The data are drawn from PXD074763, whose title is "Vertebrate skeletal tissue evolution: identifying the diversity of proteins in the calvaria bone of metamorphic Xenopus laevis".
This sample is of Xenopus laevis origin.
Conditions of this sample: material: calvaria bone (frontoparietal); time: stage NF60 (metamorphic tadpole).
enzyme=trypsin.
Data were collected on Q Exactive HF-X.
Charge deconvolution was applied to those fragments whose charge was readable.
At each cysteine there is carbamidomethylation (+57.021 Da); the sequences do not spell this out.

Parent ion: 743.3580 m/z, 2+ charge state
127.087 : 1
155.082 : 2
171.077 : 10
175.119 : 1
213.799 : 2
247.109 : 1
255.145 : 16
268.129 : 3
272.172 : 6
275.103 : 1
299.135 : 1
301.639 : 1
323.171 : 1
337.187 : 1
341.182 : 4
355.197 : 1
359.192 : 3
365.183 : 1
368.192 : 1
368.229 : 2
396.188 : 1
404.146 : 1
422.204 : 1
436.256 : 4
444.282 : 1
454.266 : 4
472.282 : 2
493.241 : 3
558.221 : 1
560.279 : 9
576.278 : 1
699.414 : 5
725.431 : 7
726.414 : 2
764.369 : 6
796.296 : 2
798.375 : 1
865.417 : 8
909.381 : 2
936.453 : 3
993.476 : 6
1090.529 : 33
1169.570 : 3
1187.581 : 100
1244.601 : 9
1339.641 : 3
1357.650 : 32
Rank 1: GAP[+15.9949]GPPGATGFP[+15.9949]GASGR (confidence 0.75)
Precursor neutral mass: 1484.701 Da
Identified fragments: y1 175.119; y6 560.279; y8 764.369; y9 865.417; y10 936.453; y11 993.476; y12 1090.529; y13 1187.581; y14 1244.601; y15 1357.650; b4 299.135; b5 396.188; b6 493.241; y13-H2O 1169.570; y15-H2O 1339.641; a5 368.192; internal GP-CO 127.087; internal GP 155.082; internal P[+15.9949]G 171.077; internal P[+15.9949]GP 268.129; internal PPGA 323.171; internal P[+15.9949]GPP 365.183; internal P[+15.9949]GPPG 422.204